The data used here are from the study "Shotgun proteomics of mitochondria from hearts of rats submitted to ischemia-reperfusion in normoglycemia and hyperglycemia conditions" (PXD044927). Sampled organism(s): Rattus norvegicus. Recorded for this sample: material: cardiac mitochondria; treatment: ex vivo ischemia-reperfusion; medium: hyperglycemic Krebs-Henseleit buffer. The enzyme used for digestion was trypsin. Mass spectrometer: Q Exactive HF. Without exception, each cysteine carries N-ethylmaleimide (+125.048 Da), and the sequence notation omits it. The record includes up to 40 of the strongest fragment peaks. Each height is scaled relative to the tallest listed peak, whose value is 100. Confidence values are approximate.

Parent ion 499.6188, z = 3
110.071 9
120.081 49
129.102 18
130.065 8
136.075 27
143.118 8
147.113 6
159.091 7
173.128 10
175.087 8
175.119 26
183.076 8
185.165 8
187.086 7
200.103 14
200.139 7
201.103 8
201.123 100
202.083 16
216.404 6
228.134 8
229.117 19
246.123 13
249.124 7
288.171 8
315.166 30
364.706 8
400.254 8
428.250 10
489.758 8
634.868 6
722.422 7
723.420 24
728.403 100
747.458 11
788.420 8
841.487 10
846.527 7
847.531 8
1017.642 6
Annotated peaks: 175.119 y(1), 728.403 y(6), 364.706 y(6)²⁺, 841.487 y(7), 634.868 y(11)²⁺, 229.117 b(2), 201.123 a(2), 200.103 internal QA, 200.139 internal NL-CO, 202.083 internal SN, 228.134 internal NL, 315.166 internal LSN, 428.250 internal ILSN
Top candidate: DILSNLIPKEQAR
Assignment confidence: 0.90
Molecular formula: C65H113N19O21; Theoretical neutral mass: 1495.8358 Da; Precursor error: -0.8 ppm; Explained intensity: 54%; Backbone bonds with an ion: 4 of 12; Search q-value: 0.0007; Measured neutral mass: 1495.835 Da; Order not shown by the fragments: D1-I2, L3-L6, P8-A12